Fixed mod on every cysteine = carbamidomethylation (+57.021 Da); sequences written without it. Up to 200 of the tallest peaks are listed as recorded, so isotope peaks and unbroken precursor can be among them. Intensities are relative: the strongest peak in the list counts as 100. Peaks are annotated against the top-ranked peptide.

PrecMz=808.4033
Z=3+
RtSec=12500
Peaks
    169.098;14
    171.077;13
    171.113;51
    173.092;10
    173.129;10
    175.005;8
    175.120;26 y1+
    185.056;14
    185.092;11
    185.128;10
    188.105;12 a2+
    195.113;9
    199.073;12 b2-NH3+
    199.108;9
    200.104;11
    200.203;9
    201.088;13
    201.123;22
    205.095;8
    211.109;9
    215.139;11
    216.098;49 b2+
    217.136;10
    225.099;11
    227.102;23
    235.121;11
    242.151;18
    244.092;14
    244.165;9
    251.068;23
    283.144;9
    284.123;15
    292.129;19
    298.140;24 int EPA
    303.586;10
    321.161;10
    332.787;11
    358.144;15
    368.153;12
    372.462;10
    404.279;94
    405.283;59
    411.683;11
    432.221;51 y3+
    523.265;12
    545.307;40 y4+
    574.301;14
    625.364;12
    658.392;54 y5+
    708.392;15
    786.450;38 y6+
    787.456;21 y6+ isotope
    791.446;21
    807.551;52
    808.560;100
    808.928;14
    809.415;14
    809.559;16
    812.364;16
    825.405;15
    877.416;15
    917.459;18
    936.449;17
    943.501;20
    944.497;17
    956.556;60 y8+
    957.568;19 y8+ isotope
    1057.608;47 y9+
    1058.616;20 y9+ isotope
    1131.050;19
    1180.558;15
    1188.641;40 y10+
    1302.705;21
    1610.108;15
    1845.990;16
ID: NTSTEPAEYQLMTGLQILQER selected as M+1 (85%)
Mods: none; Elemental formula: C103H168N28O37S; Share of listed intensity explained: 32%; Backbone bonds with an ion: 9 of 20; Precursor neutral mass: 2422.188 Da (M+1 peak); Stretches of unproven order: N1-T2, S3-L11, G14-L15, Q19-E20

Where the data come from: Species sampled: Homo sapiens. Recorded for this sample: material: colon mucosa biopsy; clinical group: rheumatoid arthritis, gastrointestinal healthy; method: label-free LC-MS/MS, Q Exactive Plus, positive DDA. Digestion was done with trypsin. MS2 fragmentation method: HCD.